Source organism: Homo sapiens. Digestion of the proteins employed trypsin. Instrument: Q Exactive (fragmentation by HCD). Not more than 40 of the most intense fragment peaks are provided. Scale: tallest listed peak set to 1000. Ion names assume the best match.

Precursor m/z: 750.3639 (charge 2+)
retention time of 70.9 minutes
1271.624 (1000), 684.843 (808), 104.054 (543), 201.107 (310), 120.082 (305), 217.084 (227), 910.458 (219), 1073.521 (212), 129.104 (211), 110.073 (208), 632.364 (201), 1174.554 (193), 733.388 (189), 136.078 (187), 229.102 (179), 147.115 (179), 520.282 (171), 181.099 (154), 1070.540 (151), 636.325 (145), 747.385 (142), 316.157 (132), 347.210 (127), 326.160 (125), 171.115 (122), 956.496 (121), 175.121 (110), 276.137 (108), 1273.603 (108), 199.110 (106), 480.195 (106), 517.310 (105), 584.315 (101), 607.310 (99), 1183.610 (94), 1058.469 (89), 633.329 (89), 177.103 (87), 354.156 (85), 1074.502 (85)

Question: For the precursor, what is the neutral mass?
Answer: Taking the proton mass 1.00728 off the m/z and then multiplying by 2 gives 1498.713 Da.

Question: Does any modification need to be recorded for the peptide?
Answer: Nope.

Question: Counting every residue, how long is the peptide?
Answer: Peptide length = 12 residues.

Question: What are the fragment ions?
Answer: y1 +R (175.121) | y5 (632.364) | y6 +D (747.385) | y7 +Y (910.458) | y8 +Y (1073.521) | y9 +T (1174.554) | y10 +P (1271.624) | y10++ (636.325) | y11++ +P (684.843) | b2 +MP (229.102) | b3 +P (326.160) | a2 (201.107) | int(PT-CO) (171.115) | int(PT-H2O) (181.099) | int(PT) (199.110) | immonium M (104.054) | immonium Y (136.078)

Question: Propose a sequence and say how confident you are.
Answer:
1) MPPTYYDAWSLR 99%